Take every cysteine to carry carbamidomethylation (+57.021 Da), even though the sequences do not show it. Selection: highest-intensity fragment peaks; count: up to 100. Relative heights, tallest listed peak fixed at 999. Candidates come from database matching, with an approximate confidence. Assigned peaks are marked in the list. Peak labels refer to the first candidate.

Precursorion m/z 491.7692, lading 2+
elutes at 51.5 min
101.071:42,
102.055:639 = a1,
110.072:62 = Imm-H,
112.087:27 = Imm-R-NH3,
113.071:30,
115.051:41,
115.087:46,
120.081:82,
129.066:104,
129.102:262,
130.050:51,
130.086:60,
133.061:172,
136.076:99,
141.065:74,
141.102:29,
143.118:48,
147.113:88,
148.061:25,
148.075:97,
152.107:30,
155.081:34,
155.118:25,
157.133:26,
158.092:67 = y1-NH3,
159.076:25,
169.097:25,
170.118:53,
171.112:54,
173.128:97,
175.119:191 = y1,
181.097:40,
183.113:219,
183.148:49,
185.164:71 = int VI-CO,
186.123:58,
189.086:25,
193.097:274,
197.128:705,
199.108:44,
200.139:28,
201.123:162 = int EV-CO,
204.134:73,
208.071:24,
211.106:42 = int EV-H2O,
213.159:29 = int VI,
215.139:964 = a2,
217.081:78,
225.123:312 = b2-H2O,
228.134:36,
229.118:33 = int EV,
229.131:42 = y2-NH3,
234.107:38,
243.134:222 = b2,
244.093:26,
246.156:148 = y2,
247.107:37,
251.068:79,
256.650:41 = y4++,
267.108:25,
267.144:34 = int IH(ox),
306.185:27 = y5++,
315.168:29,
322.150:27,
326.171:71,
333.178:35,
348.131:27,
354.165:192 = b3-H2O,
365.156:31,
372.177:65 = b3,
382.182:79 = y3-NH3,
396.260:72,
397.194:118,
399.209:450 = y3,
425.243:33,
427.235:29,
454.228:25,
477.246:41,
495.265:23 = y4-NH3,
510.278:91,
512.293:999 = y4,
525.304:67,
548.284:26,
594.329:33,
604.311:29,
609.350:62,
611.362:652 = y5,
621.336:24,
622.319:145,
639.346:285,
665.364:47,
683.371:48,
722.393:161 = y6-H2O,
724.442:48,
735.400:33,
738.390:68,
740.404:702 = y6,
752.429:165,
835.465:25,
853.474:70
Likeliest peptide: EIEVIH(ox)AR - weak; else ELEVIH(ox)AR - weak
These differ only by I and L, which have the same mass.

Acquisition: Origin (species): Chlorella vulgaris. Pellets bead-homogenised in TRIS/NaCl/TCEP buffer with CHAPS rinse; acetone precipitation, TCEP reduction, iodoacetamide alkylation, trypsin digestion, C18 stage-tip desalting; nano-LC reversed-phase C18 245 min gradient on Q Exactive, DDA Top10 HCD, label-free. Sample details: material: whole cells; treatment: spark discharge; extract: pellet; time: directly processed. The sample was digested using trypsin. For these measurements the instrument was Q Exactive and fragmentation was done by HCD.